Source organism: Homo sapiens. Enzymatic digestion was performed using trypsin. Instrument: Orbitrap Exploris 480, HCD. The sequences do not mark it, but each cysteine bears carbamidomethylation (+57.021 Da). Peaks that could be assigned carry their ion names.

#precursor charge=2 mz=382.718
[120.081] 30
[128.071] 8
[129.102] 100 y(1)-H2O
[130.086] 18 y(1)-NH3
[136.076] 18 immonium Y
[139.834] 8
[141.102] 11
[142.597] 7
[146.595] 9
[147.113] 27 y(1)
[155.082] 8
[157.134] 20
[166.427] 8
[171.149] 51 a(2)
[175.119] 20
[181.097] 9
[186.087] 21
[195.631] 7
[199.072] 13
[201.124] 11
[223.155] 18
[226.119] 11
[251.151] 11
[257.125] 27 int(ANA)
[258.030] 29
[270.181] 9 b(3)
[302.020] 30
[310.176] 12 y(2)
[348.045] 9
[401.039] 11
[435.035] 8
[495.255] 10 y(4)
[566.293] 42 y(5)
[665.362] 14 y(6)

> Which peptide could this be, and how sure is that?
VVANAYK
Match confidence: confident, 98%

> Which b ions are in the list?
b3.

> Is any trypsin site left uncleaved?
None were missed.

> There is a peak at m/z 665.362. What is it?
mz=665.362; ion=y(6); description=the last 6 residues (VANAYK), charge 1+

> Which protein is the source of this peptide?
Regulation of nuclear pre-mRNA domain-containing protein 2 (RPRD2, Q5VT52), residues 287 to 293.